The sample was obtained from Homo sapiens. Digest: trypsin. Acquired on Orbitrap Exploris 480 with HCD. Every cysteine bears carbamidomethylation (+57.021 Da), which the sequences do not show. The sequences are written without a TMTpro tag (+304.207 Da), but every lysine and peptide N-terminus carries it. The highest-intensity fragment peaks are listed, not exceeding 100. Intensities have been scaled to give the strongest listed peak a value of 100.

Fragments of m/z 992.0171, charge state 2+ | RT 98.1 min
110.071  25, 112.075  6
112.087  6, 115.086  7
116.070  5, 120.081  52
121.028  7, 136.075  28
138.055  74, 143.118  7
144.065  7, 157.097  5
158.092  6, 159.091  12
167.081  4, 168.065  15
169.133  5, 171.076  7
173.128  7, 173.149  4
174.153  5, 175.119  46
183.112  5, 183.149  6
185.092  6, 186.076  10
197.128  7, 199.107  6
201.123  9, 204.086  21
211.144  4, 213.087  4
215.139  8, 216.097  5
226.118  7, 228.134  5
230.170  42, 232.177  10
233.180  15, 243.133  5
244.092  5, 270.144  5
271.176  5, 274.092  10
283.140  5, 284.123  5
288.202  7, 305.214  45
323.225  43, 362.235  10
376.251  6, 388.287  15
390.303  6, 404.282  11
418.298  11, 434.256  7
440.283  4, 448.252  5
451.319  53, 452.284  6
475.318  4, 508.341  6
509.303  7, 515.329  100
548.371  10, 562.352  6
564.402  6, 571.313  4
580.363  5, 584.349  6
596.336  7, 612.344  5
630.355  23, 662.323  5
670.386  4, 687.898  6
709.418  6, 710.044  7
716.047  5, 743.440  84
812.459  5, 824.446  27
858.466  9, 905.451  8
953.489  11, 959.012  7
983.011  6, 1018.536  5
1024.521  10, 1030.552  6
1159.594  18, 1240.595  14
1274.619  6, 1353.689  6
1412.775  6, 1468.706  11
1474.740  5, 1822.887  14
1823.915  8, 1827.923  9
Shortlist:
1. GFSLDEATN(+0.98)LN(+0.98)GGLLR - 0.99
Modified residues: deamidation on N9 and deamidation on N11 | Chemical formula: C80[13C]7H140N20[15N]2O30 | Bonds covered: 13 of 15 | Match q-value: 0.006 | Taxon: Homo sapiens | Observed mass: 1982.020 Da | Residues whose order the peaks leave open: G12-L14
Fragment annotation: Imm-R-NH3 112.087, Imm-F 120.081, y1-NH3 158.092, y1 175.119, GGL internal 228.134, y2-NH3 271.176, y2 288.202, cleaved tag 305.214, b1 362.235, b2 509.303, y5 515.329, b3 596.336, y6 630.355, b4 709.418, y7 743.440, b5 824.446, y8 858.466, b6 953.489, p-H2O^2 983.011, b7 1024.521, y10 1030.552, y11 1159.594, b9 1240.595, y12 1274.619, b10 1353.689, b11 1468.706, y14 1474.740